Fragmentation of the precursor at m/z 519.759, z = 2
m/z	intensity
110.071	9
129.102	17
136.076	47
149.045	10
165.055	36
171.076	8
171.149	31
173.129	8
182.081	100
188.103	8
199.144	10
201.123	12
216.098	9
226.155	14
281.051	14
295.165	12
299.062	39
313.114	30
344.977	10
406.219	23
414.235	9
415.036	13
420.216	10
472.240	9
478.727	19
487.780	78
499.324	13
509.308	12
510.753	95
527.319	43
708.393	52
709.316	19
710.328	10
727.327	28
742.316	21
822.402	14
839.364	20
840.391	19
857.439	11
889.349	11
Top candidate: QSDPKTSLY [very high]
PTMs: none
Cleavages seen: 4 of 8
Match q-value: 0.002
Source protein: Inhibitor of Bruton tyrosine kinase (IBTK, Q9P2D0)
Organism: Homo sapiens
Observed mass: 1037.503 Da
Order not fixed by the main ion series: Q1-S2, P4-S7
Marked peaks:
110.071	9	n/a
129.102	17	n/a
136.076	47	imm Y
149.045	10	n/a
165.055	36	n/a
171.076	8	n/a
171.149	31	n/a
173.129	8	SL-CO internal
182.081	100	y(1)
188.103	8	a(2)
199.144	10	n/a
201.123	12	SL internal
216.098	9	b(2)
226.155	14	PK internal
281.051	14	n/a
295.165	12	y(2)
299.062	39	n/a
313.114	30	b(3)-H2O
344.977	10	n/a
406.219	23	n/a
414.235	9	PKTS internal
415.036	13	n/a
420.216	10	b(8)-H2O^2
472.240	9	n/a
478.727	19	n/a
487.780	78	n/a
499.324	13	n/a
509.308	12	n/a
510.753	95	parent-H2O^2
527.319	43	PKTSL internal
708.393	52	y(6)
709.316	19	n/a
710.328	10	n/a
727.327	28	b(7)-NH3
742.316	21	n/a
822.402	14	n/a
839.364	20	n/a
840.391	19	n/a
857.439	11	b(8)
889.349	11	n/a

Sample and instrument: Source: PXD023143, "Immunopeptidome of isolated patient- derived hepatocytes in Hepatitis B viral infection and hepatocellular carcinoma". The origin of the sample is Homo sapiens. Recorded for this sample: extract: HLA-I bound peptides (immunoprecipitation). No digest: the peptides were measured without adding a protease. Note that the data were acquired on Orbitrap Fusion Lumos with HCD fragmentation.